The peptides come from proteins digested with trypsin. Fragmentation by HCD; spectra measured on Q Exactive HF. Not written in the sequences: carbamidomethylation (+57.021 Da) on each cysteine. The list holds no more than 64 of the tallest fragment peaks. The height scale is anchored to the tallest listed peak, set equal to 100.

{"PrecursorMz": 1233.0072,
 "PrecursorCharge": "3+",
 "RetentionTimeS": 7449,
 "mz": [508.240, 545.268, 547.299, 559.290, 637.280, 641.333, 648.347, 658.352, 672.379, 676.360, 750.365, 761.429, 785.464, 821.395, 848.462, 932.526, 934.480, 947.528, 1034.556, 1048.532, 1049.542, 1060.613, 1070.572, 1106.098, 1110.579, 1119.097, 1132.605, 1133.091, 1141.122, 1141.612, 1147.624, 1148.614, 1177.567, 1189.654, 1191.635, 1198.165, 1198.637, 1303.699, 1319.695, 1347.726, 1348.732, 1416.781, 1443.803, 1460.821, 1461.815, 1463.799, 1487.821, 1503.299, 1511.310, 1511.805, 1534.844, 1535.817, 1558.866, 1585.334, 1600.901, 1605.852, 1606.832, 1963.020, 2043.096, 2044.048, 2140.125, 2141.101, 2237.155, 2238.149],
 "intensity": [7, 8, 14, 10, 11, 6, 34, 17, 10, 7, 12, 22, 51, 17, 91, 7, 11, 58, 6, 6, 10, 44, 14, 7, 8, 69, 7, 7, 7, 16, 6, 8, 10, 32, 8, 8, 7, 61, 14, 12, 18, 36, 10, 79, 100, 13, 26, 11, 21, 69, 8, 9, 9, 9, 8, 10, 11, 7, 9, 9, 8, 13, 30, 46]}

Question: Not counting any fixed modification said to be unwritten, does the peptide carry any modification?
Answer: No, none.

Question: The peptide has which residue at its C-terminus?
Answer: Arginine (R)

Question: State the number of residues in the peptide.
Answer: 33 residues.

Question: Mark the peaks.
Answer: 547.299 y(4)+; 648.347 y(5)+; 761.429 y(6)+; 848.462 y(7)+; 947.528 y(8)+; 1060.613 y(9)+; 1189.654 y(10)+; 1303.699 y(11)+; 1416.781 y(12)+; 1487.821 y(13)+; 1600.901 y(14)+; 2140.125 y(19)+; 1070.572 y(19)++; 2237.155 y(20)+; 1119.097 y(20)++; 1511.310 y(27)++; 676.360 b(6)+; 1347.726 b(12)+; 1460.821 b(13)+; 1141.122 b(21)++; 1110.579 y(20)-NH3++; 658.352 b(6)-H2O+; 1443.803 b(13)-NH3+; 1132.605 b(21)-NH3++; 508.240 int(PPPSE); 637.280 int(PPPSEE); 672.379 int(PPQVHL); 1348.732 b(12)+ iso1; 1461.815 b(13)+ iso1; 1511.805 y(27)++ iso1; 2238.149 y(20)+ iso1

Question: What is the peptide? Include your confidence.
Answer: ITVNTFPPQVHLLPPPSEELALNELVSLTCLVR
Chance of being right: 99%